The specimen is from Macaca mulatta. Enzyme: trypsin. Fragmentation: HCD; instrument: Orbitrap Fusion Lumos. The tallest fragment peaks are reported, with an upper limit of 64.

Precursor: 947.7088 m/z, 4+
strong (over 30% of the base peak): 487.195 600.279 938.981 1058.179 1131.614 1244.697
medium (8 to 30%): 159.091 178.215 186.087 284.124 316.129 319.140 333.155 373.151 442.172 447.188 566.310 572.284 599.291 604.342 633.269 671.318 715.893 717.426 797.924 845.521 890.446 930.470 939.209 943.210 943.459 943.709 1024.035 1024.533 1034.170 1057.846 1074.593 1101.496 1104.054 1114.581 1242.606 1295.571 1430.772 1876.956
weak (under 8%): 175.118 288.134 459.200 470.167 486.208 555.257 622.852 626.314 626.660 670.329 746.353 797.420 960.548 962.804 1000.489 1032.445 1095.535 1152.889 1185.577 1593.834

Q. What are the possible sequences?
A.
1) QGFGNIATNTDGKNYC[Carbamidomethyl]GLPGEYWLGNDKISQLTR (confident)

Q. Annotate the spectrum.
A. y16(2+) 938.981, y10 1131.614, b6-NH3 600.279, b5-NH3 487.195, y28(3+) M+1 1058.179, y11 1244.697, prec-NH3(4+) M+1 943.709, prec-NH3(4+) 943.459, internal-PGE 284.124, y12 1430.772, y5 604.342, y16 1876.956, Imm-W 159.091, y6 717.426, b3-NH3 316.129, y18(2+) M+1 1024.533, y7 845.521, y28(3+) 1057.846, y15(2+) 890.446, y19(2+) 1104.054, prec-H2O(4+) 943.210, internal-PGEY 447.188, b4-NH3 373.151, y18(2+) 1024.035, b2 186.087, internal-FGN 319.140, b3 333.155, y9 1074.593, y10(2+) 566.310, y13(2+) M+1 797.924, internal-PGEYW 633.269, y16-NH3(2+) 930.470, y10-NH3 1114.581, y27(3+) 1034.170, b11-H2O 1101.496, y21(2+) 1242.606, b6-H2O 599.291, y12(2+) 715.893, b7-NH3 671.318, y16(3+) 626.314, y8 960.548, y20(2+) 1185.577, y26(3+) 1000.489, internal-PGEYWL 746.353, b7-H2O 670.329, y11(2+) 622.852, y13(2+) 797.420, y13 1593.834, b5-H2O 486.208, y1 175.118, y29(3+) 1095.535

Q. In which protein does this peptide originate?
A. Fibrinogen beta chain (FGB, F6UZ87), residues 301 to 334; number of other genes with the same peptide: 1.

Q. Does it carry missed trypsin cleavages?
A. missed=2; after K13 and K28.